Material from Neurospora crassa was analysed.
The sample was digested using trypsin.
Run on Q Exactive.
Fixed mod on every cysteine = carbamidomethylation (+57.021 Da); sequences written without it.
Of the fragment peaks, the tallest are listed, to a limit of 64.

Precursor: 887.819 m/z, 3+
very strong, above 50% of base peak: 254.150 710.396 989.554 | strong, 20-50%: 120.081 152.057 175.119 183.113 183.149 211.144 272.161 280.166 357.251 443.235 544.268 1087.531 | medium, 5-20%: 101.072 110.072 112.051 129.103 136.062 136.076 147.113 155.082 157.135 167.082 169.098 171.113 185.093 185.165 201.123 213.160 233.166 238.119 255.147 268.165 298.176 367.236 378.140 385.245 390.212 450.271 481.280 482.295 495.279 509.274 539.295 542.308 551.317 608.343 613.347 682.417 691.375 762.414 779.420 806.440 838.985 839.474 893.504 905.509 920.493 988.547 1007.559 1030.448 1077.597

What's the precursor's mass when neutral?
The expression (m/z − 1.00728) × 3 evaluates to 2660.435 Da.

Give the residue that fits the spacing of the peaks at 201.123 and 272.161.
A gap of 71.038 fits alanine (A), residue mass 71.037.

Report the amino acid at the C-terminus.
That is arginine (R).

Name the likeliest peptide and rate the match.
ISALPLSPGSPGIVTAIPLS[Phospho]PAVGNPR
Estimated confidence: secure
Other candidates: none

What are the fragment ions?
175.119 = y1 | 443.235 = y4 | 542.308 = y5 | 613.347 = y6 | 710.396 = y7 | 1087.531 = y10 | 544.268 = y10 2+ | 201.123 = b2 | 272.161 = b3 | 385.245 = b4 | 482.295 = b5 | 682.417 = b7 | 1077.597 = b12 | 255.147 = y2-NH3 | 779.420 = y8-H3PO4 | 390.212 = y8-H3PO4 2+ | 989.554 = y10-H3PO4 | 495.279 = y10-H3PO4 2+ | 183.113 = b2-H2O | 254.150 = b3-H2O | 367.236 = b4-H2O | 905.509 = b10-H2O | 357.251 = a4 | 155.082 = internal PG | 167.082 = internal SP-H2O | 169.098 = internal PA | 171.113 = internal GI | 183.149 = internal LP-CO | 185.093 = internal SP | 185.165 = internal IV-CO | 211.144 = internal LP | 213.160 = internal IV | 268.165 = internal PGI | 280.166 = internal PLS-H2O | 298.176 = internal PLS | 378.140 = internal PLS[Phospho] | 509.274 = internal PGSPGI

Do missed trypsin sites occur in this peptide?
There are none.

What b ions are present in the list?
b2, b3, b4, b5, b7 and b12.

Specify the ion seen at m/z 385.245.
The identity of the m/z 385.245 peak is b4: the first 4 residues (ISAL), charge 1+.

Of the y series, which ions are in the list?
y1, y4, y5, y6, y7 and y10.